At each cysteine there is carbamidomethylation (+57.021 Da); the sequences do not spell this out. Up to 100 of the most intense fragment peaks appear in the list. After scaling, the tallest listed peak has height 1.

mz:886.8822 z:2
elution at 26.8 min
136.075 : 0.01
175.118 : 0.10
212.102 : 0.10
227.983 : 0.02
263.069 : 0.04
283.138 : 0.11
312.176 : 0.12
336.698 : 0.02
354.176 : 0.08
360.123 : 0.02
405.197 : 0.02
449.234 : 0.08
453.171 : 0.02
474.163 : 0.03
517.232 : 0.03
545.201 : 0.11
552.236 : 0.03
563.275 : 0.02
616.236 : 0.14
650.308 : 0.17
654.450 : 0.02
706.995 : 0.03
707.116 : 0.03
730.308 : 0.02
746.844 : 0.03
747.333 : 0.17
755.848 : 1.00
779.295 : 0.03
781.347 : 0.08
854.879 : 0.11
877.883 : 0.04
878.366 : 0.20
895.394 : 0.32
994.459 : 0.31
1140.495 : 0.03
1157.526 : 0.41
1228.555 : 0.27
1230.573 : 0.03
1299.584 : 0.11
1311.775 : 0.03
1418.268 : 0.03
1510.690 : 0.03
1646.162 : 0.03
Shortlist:
- M[Oxidation]DPNAAYVNMSNHHR [0.99]
Modifications: oxidation on M1
Monoisotopic mass: 1771.7519 Da
Matched intensity: 93%
Peak assignments:
y1: 175.118
y2: 312.176
y3: 449.234
y4: 563.275
y5: 650.308
y6: 781.347
y7: 895.394
y8: 994.459
y9: 1157.526
y10: 1228.555
y11: 1299.584
y13: 1510.690
y13(2+): 755.848
b2: 263.069
b3: 360.123
b4: 474.163
b5: 545.201
b6: 616.236
b7: 779.295
b8: 878.366
y9-NH3: 1140.495
y13-H2O(2+): 746.844
y13-NH3(2+): 747.333
b6-CH4SO: 552.236
parent-CH4SO(2+): 854.879
parent-H2O(2+): 877.883
internal-PN: 212.102
internal-PNA: 283.138
internal-PNAA: 354.176
imm Y: 136.075

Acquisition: This sample is of Homo sapiens origin. The technique used to fragment the peptides was HCD.